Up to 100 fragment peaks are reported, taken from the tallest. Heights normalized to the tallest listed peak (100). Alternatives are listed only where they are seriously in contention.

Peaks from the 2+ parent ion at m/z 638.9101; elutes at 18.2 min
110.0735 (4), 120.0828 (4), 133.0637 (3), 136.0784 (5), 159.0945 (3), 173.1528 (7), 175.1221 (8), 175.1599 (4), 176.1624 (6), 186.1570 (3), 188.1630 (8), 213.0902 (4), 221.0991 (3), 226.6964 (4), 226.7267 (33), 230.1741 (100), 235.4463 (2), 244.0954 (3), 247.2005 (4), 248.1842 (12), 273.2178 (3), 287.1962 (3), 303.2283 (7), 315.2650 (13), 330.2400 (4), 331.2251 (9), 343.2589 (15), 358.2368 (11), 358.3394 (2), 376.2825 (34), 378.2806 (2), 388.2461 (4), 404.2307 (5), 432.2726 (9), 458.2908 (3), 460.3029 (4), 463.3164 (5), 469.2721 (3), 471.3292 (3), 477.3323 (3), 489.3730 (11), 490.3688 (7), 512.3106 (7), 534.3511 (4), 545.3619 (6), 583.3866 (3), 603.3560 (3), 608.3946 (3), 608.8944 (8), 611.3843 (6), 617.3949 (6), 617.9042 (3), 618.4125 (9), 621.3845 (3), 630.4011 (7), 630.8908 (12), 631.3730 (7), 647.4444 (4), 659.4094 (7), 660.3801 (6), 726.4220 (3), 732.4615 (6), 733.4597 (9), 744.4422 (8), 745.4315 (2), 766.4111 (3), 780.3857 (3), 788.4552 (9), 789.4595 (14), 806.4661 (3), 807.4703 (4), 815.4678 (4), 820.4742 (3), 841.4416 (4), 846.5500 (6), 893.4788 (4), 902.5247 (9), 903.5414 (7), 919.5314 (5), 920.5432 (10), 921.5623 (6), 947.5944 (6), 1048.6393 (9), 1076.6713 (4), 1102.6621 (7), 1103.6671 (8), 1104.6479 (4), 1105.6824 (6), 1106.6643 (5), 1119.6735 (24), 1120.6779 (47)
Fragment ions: 376.2825 y1 +K(+229.16), 489.3730 y2 +L, 618.4125 y3 +E, 732.4615 y4 +N, 331.2251 b1 +(+229.16)-T, 432.2726 b2 +T, 545.3619 b3 +L, 659.4094 b4 +N, 788.4552 b5 +E, 303.2283 a1, 630.4011 parent-NH3²⁺, 230.1741 tag ion, 490.3688 y2+i
First choice: (+229.16)-TTLNELK(+229.16) - 0.99
Share of listed intensity explained: 30% | Cleavages seen: 6 of 6 | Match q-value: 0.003 | Order not shown by the fragments: none

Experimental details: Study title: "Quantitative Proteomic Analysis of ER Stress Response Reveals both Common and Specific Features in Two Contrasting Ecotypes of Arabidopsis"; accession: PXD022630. The sample derives from Arabidopsis thaliana. Sample details: material: whole seedlings. Proteins were digested with trypsin. Mass spectrometer Q Exactive, fragmentation HCD.